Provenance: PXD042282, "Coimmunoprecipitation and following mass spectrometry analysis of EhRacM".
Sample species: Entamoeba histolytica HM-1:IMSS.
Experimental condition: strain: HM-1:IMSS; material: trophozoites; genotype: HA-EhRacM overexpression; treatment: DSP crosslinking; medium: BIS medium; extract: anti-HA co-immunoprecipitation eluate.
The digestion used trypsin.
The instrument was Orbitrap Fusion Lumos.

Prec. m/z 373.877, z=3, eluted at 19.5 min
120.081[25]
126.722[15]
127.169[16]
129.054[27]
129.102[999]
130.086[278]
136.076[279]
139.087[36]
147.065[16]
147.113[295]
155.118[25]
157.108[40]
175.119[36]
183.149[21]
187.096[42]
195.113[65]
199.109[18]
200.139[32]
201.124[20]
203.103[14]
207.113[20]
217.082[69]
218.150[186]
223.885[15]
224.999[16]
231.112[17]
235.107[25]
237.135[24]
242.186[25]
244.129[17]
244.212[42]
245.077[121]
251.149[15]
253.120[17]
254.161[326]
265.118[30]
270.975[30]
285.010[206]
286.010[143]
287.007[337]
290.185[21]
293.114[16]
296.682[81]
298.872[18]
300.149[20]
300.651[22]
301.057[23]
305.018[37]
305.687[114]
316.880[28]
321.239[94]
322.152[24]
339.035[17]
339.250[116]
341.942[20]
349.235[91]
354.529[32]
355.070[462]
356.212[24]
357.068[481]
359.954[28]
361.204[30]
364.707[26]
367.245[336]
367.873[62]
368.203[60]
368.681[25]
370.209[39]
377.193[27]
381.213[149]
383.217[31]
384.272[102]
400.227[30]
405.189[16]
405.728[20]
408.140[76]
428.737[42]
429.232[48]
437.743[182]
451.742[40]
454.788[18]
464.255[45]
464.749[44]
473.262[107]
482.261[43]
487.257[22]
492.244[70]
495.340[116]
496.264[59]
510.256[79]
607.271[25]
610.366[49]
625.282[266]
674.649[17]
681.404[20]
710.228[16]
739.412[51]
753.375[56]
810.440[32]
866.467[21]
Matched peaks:
147.113 → y1 +K
218.150 → y2 +A
381.213 → y3 +Y
510.256 → y4 +E
625.282 → y5 +D
753.375 → y6 +K
377.193 → y6++
866.467 → y7 +L
482.261 → y8++ +P
254.161 → b2 +RP
367.245 → b3 +L
495.340 → b4 +K
610.366 → b5 +D
305.687 → b5++
739.412 → b6 +E
370.209 → b6++
451.742 → b7++ +Y
487.257 → b8++ +A
129.102 → y1-H2O
130.086 → y1-NH3
200.139 → y2-H2O
201.124 → y2-NH3
492.244 → y4-H2O
607.271 → y5-H2O
368.681 → y6-NH3++
237.135 → b2-NH3
349.235 → b3-H2O
175.119 → b3-H2O++
296.682 → b5-H2O++
361.204 → b6-H2O++
339.250 → a3
367.873 → prec-H2O+++
368.203 → prec-NH3+++
207.113 → int(YA-CO)
217.082 → int(DE-CO)
235.107 → int(YA)
242.186 → int(LK)
244.129 → int(KD)
245.077 → int(DE)
265.118 → int(EY-CO)
293.114 → int(EY)
408.140 → int(DEY)
136.076 → Imm-Y
Candidate peptides:
#1 RPLKDEYAK (secure)
Modifications: none; Chemical formula: C50H82N14O15; Share of listed intensity explained: 59%; Bonds covered: 8 of 8; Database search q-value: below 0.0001; From protein: aspartate--tRNA ligase (EHI_175050, C4LZN0); Location: 196-204; Order not shown by the fragments: none